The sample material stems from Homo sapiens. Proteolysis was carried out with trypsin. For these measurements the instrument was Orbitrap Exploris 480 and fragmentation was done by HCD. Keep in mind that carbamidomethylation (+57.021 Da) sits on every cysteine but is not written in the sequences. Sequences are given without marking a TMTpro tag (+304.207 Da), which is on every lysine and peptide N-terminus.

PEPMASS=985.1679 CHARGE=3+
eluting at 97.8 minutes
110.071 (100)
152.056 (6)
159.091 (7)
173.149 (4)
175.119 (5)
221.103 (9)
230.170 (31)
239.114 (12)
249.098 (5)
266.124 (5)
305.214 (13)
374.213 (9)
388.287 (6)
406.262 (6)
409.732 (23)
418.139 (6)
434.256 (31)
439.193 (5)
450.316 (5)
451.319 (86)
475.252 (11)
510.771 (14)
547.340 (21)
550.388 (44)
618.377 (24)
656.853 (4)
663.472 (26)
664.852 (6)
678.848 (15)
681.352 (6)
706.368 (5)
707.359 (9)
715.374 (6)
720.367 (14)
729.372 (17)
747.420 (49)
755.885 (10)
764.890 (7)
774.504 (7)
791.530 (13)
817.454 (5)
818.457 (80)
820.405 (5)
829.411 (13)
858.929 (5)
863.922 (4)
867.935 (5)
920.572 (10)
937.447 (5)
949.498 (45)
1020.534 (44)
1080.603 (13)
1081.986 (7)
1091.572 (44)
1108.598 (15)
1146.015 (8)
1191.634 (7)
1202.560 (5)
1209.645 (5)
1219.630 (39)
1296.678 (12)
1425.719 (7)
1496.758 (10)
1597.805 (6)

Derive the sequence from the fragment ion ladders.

Neutral mass 2952.482 Da (precursor m/z 985.1679, 3+).

y series, C-terminal residue first, counted from water plus a proton (19.018):
y1 451.319: +432.301 = K(+304.21)
y2 550.388: +99.069 = V
y3 663.472: +113.084 = L/I
y4 791.530: +128.058 = Q
y5 920.572: +129.042 = E
y6 1080.603: +160.031 = C(+57.02)
y7 1209.645: +129.042 = E
y8 1296.678: +87.033 = S
y9 1425.719: +129.041 = E
y10 1496.758: +71.039 = A
y11 1597.805: +101.047 = T
From the last y ion up to MH+: 1355.68 = a gap, left open

b ions: N-terminus first, starting mass one proton (1.007):
b1 434.256: +433.249 = E with the terminal +304.21
b2 547.340: +113.084 = L/I
b3 618.377: +71.037 = A
b4 747.420: +129.043 = E
b5 818.457: +71.037 = A
b6 949.498: +131.041 = M
b7 1020.534: +71.036 = A
b8 1091.572: +71.038 = A
b9 1219.630: +128.058 = Q

Between the cleavages of b 1219.630 and y 1597.805, by the precursor mass: 137.06 = H

The peptide that matches is ELAEAMAAQHTAESECEQLVK, with a calculated mass of 2952.482 Da. Note that the steps do not separate L from I.

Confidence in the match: firm, 99%
Identified fragments: 451.32 = y1 | 550.39 = y2 | 663.47 = y3 | 791.53 = y4 | 920.57 = y5 | 1080.60 = y6 | 1209.65 = y7 | 1296.68 = y8 | 1425.72 = y9 | 1496.76 = y10 | 1597.81 = y11 | 867.94 = y12 2+ | 434.26 = b1 | 547.34 = b2 | 618.38 = b3 | 747.42 = b4 | 818.46 = b5 | 949.50 = b6 | 1020.53 = b7 | 1091.57 = b8 | 1219.63 = b9 | 678.85 = b10 2+ | 729.37 = b11 2+ | 764.89 = b12 2+ | 829.41 = b13 2+ | 937.45 = b15 2+ | 1081.99 = b17 2+ | 1146.02 = b18 2+ | 1202.56 = b19 2+ | 774.50 = y4-NH3 | 1191.63 = y7-H2O | 858.93 = y12-H2O 2+ | 720.37 = b11-H2O 2+ | 755.89 = b12-H2O 2+ | 820.41 = b13-H2O 2+ | 863.92 = b14-H2O 2+ | 406.26 = a1 | 221.10 = internal-HT-H2O | 239.11 = internal-HT | 266.12 = internal-QH | 418.14 = internal-CEQ | 439.19 = internal-HTAE | 110.07 = imm H | 305.21 = cleaved tag